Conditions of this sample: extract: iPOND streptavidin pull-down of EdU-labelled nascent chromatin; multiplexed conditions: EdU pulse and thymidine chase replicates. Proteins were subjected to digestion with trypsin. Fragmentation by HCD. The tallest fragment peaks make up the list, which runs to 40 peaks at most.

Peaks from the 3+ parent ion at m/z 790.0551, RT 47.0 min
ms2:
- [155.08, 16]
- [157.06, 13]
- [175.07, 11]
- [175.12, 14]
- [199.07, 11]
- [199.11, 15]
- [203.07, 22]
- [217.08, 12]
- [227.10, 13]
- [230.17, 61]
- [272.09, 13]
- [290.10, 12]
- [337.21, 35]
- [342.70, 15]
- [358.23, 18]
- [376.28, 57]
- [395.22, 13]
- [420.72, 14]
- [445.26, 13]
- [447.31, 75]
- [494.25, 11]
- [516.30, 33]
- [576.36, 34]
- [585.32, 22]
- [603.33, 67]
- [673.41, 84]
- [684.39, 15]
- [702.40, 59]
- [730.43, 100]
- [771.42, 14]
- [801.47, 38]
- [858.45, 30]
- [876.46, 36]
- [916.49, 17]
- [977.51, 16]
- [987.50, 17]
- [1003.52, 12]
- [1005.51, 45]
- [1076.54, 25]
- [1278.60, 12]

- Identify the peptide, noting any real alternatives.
  - (+229.16)-QSASVSSEASDSSDAGPEAK(+229.16)	confident

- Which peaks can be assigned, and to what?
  {"y5": 730.43, "y4": 673.41, "y2": 447.31, "b4": 603.33, "whole tag": 230.17, "b5": 702.40, "y1": 376.28, "b8": 1005.51, "y6": 801.47, "b7": 876.46, "y4++": 337.21, "y3": 576.36, "b3": 516.30, "b7-H2O": 858.45, "b9": 1076.54, "b4-H2O": 585.32, "int(SD)": 203.07, "b1": 358.23, "b8-H2O": 987.50, "y7": 916.49, "int(GP)": 155.08, "a8": 977.51, "b5-H2O": 684.39, "int(PE-CO)": 199.11, "b6-H2O": 771.42, "int(SDS-H2O)": 272.09, "int(SS-H2O)": 157.06, "b2": 445.26, "int(PE)": 227.10, "b11": 1278.60, "int(SE)": 217.08, "y8": 1003.52, "int(SDS)": 290.10, "int(SS)": 175.07, "int(SE-H2O)": 199.07}

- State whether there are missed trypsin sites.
  No missed sites.

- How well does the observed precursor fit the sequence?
  By calculation the m/z is 790.0554, which means an error of -0.4 ppm.